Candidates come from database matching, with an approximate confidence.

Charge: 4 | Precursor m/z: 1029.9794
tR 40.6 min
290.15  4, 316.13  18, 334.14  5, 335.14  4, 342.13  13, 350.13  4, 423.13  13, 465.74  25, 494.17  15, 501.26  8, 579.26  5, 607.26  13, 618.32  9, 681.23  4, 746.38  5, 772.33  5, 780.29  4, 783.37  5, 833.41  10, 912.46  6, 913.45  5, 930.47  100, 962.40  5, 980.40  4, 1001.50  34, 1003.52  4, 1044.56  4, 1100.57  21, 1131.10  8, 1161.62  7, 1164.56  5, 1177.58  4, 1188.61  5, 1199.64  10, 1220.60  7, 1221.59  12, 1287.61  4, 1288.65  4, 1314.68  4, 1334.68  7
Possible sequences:
1. DAYGNC[+57.0215]VTVC[+57.0215]NMENLDPLGIH[+57.0215]TGESIVVAPSQTLNDR (25%)
2. DAYGNC[+57.0215]VTVC[+57.0215]NMENLDPLGIHTGE[+57.0215]SIVVAPSQTLNDR (5%)
Measured neutral mass: 4115.888 Da
Ions assigned, assuming the first: y2 at 290.15; internal YGN at 335.14; b3 at 350.13; y8 2+ at 465.74; y9 2+ at 501.26; y5 at 618.32; b6 at 681.23; y6 at 746.38; b7 at 780.29; y7 at 833.41; y8-H2O at 912.46; y8-NH3 at 913.45; y8 at 930.47; b9-H2O at 962.40; b9 at 980.40; y9 at 1001.50; y10 at 1100.57; y21 2+ at 1131.10; y22 2+ at 1188.61; y11 at 1199.64

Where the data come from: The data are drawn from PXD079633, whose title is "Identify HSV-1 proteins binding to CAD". The sample comes from Homo sapiens. Anti-Flag or IgG agarose pull-down from HSV-1-infected HEK293T expressing Flag-CAD; on-bead DTT/IAA reduction-alkylation, trypsin digestion, C18 desalting; C18 PepMap nanoLC, Q Exactive positive mode, top-14 DDA; Proteome Discoverer SEQUEST with Minora label-free quantification. Experimental condition: strain: HEK293T; material: cell lysate; genotype: overexpression of Flag-tagged CAD; treatment: HSV-1 infection. Peptides were produced with trypsin as the protease. Instrument: Q Exactive; fragmentation: HCD.